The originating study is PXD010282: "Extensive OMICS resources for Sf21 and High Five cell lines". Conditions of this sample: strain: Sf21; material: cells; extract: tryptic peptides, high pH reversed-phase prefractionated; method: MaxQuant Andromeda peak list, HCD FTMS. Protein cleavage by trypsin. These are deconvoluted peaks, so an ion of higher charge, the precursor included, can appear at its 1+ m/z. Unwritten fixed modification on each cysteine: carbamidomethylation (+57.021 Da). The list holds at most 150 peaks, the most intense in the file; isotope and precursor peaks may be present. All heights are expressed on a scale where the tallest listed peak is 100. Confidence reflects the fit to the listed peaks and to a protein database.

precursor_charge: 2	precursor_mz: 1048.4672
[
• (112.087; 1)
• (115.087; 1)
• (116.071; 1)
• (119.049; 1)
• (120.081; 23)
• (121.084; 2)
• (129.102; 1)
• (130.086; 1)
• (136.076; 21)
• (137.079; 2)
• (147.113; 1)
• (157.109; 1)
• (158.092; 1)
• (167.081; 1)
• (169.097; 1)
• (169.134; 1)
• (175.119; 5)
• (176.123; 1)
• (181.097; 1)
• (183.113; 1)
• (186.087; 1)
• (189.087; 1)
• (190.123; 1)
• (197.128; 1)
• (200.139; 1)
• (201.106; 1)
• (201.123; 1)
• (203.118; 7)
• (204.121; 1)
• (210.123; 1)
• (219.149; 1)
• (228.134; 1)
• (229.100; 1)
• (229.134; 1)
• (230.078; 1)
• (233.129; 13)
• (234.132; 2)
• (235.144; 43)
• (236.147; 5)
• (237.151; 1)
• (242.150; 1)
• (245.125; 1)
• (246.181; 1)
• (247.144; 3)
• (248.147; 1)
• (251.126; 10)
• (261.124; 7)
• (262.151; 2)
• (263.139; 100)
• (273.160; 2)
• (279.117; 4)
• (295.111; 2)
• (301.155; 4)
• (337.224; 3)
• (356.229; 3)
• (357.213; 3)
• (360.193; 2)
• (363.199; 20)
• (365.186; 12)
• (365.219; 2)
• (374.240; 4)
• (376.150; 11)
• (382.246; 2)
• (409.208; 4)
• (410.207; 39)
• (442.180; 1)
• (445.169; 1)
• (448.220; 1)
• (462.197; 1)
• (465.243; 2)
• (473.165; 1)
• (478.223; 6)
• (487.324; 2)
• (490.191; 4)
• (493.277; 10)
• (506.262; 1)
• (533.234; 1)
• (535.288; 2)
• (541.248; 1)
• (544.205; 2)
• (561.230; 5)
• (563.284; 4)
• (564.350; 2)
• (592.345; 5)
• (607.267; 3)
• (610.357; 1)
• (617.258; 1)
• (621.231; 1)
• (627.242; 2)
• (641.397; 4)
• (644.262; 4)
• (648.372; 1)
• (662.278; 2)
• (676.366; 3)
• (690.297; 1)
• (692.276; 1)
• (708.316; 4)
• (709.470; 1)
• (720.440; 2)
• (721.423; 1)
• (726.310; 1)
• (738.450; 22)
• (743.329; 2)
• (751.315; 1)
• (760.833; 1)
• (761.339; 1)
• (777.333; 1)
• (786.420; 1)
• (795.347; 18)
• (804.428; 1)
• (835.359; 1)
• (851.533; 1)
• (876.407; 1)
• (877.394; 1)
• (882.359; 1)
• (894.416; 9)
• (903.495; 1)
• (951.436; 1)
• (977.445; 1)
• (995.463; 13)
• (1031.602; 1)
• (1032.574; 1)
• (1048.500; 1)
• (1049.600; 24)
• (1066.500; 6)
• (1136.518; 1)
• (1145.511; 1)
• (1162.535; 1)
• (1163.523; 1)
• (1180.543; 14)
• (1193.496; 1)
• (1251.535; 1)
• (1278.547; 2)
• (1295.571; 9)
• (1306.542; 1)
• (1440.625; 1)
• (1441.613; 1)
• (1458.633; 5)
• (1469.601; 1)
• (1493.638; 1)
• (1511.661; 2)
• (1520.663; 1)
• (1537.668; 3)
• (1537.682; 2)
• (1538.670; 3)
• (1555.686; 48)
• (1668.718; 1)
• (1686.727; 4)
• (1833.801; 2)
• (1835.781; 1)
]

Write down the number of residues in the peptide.
Residue count: 18.

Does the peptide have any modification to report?
No, nothing to report.

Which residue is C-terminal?
The residue is arginine (R).

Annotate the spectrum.
imm. R-NH3 = 112.087, imm. F = 120.081, imm. F M+1 = 121.084, imm. Y = 136.076, imm. Y M+1 = 137.079, y1-H2O+ = 157.109, y1-NH3+ = 158.092, y1+ = 175.119, y1+ M+1 = 176.123, int(TV-H2O) = 183.113, int(NA) = 186.087, int(ST) = 189.087, int(MP-CO) = 201.106, int(TV) = 201.123, int(VF-CO) = 219.149, int(MP) = 229.100, int(DN) = 230.078, int(PY-CO) = 233.129, int(PY-CO) M+1 = 234.132, a2+ = 235.144, a2+ M+1 = 236.147, a2+ M+2 = 237.151, int(VF) = 247.144, int(VF) M+1 = 248.147, int(FM-CO) = 251.126, int(PY) = 261.124, y2+ = 262.151, b2+ = 263.139, int(FM) = 279.117, y3+ = 363.199, int(PYD) = 376.150, b3+ = 410.207, y4+ = 478.223, int(PYDN) = 490.191, b4+ = 541.248, int(PYDNA) = 561.230, y5+ = 607.267, int(PYDNAT) = 662.278, y6+ = 708.316, y7-H2O+ = 777.333, y7+ = 795.347, y15-NH3++ = 835.359, y8-H2O+ = 876.407, y8-NH3+ = 877.394, y8+ = 894.416, y9-H2O+ = 977.445, y9+ = 995.463, y10+ = 1066.500, y11-H2O+ = 1162.535, y11-NH3+ = 1163.523, y11+ = 1180.543, y12-NH3+ = 1278.547, y12+ = 1295.571, y13-H2O+ = 1440.625, y13-NH3+ = 1441.613, y13+ = 1458.633, y14-H2O+ = 1537.682, y14-NH3+ = 1538.670, y14+ = 1555.686, y15-H2O+ = 1668.718, y15+ = 1686.727, y16+ = 1833.801

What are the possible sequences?
YVFMPYDNATVSTEDTSR
Probability: 0.99

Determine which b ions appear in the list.
b2, b3 and b4.